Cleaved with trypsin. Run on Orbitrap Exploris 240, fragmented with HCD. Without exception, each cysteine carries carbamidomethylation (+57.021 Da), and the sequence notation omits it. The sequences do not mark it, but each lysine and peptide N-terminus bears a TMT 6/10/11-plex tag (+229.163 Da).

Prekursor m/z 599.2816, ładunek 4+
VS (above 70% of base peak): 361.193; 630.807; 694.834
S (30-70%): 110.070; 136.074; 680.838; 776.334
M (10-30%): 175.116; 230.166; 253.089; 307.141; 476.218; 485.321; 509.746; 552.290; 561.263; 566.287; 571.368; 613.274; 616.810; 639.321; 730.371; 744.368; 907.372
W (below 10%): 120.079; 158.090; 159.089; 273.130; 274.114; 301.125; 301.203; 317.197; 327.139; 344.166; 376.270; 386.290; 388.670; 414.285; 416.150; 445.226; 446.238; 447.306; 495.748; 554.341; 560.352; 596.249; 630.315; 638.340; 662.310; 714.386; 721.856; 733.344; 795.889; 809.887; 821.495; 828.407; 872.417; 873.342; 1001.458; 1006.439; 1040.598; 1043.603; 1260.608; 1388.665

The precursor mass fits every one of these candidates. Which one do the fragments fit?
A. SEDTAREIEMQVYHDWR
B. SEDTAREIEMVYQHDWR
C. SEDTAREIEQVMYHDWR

Answer: C, SEDTAREIEQVMYHDWR. Compare the matched b and y ions: 18 for A, 15 for B and 23 for C.

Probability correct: 0.99
Peak labels: H immonium 110.070; Y immonium 136.074; y1-NH3 158.090; W immonium 159.089; y1 175.116; tag ion 230.166; int(HD) 253.089; int(YH-CO) 273.130; int(YH) 301.125; y4++ 307.141; b1 317.197; y2-NH3 344.166; y2 361.193; y5++ 388.670; int(YHD) 416.150; b6++ 445.226; b2 446.238; y3 476.218; b7++ 509.746; b3 561.263; b8++ 566.287; y4-NH3 596.249; y4 613.274; b9++ 630.807; b4 662.310; b10++ 694.834; b5 733.344; b11++ 744.368; y5 776.334; b12++ 809.887; b6-NH3 872.417; y6 907.372; b7-NH3 1001.458; y7 1006.439; b9 1260.608; b10 1388.665